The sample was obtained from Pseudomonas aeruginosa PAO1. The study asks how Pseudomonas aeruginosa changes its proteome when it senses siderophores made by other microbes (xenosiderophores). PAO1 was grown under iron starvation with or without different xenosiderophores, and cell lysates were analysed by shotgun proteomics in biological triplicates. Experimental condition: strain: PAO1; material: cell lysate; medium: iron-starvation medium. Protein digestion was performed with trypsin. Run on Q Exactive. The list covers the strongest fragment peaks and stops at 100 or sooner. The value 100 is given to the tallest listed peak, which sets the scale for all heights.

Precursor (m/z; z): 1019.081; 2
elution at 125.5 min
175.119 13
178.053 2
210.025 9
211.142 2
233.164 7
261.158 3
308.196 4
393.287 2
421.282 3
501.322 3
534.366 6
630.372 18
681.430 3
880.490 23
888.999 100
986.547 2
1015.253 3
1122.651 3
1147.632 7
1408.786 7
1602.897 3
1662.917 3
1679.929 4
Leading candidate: FLPPLIIGAEQIDEVARR 0.90
Monoisotopic mass: 2036.1419 Da
Intensity explained: 85%
From protein: L-2,4-diaminobutyrate:2-ketoglutarate 4-aminotransferase, PvdH (pvdH, Q9I168)
Observed mass: 2036.147 Da
Order taken from the database: F1-L2, P4-I6, I7-E10, Q11-D13, V15-R17
Peaks accounted for: {"889.00": "y16^2", "880.49": "y16-NH3^2", "630.37": "y5", "175.12": "y1", "233.16": "a2", "534.37": "internal PPLII", "308.20": "internal LPP", "1679.93": "y15", "261.16": "b2", "681.43": "b6", "1662.92": "y15-NH3", "421.28": "internal LPPL", "501.32": "y4", "986.55": "y8", "211.14": "internal LP"}